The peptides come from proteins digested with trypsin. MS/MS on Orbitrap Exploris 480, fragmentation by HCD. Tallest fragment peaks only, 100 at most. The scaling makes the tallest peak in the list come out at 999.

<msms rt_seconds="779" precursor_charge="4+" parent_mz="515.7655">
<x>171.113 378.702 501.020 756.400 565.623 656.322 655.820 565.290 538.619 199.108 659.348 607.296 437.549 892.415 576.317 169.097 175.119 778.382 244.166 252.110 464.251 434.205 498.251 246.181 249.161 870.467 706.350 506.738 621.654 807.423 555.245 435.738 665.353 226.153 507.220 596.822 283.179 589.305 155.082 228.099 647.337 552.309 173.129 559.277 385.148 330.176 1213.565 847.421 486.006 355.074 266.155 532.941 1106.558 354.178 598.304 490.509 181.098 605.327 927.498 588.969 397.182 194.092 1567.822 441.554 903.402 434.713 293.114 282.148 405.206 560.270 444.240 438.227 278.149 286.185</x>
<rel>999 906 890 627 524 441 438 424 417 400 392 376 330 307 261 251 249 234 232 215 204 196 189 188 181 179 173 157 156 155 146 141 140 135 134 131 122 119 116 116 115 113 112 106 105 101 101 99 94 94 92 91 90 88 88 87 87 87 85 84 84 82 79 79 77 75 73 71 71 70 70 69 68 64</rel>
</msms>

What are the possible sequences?
TPPAPK[Carbamidomethyl]TPPSSGEPPKSGDR, probability 85%

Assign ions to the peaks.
{"int(PA)": 169.097, "a2": 171.113, "y1": 175.119, "b2-H2O": 181.098, "b2": 199.108, "int(PK)": 226.153, "b3-H2O": 278.149, "int(PK[Carbamidomethyl])": 283.179, "y6^2+": 330.176, "y7^2+": 378.702, "y12^3+": 405.206, "y4": 434.205, "y8-NH3^2+": 434.713, "y13^3+": 437.549, "b5": 464.251, "y10-NH3^2+": 506.738, "y15^3+": 532.941, "int(PPSSGE)": 555.245, "y16^3+": 565.290, "y16^3+ isotope": 565.623, "y17^3+": 588.969, "y17^3+ isotope": 589.305, "y12^2+": 607.296, "y13^2+": 655.820, "y13^2+ isotope": 656.322, "y6": 659.348, "y14^2+": 706.350, "y7": 756.400, "y16^2+": 847.421, "b9-NH3": 927.498, "y12": 1213.565}

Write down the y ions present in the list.
y1, y4, y6, y7, y12, y13, y14, y15, y16 and y17.

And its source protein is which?
Microtubule-associated protein tau (MAPT, P10636), residues 492 to 511.

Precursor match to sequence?
Calculation gives m/z 515.7656, hence an error of -0.3 ppm.

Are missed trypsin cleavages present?
Missed cleavages: 1; C-terminal to K16.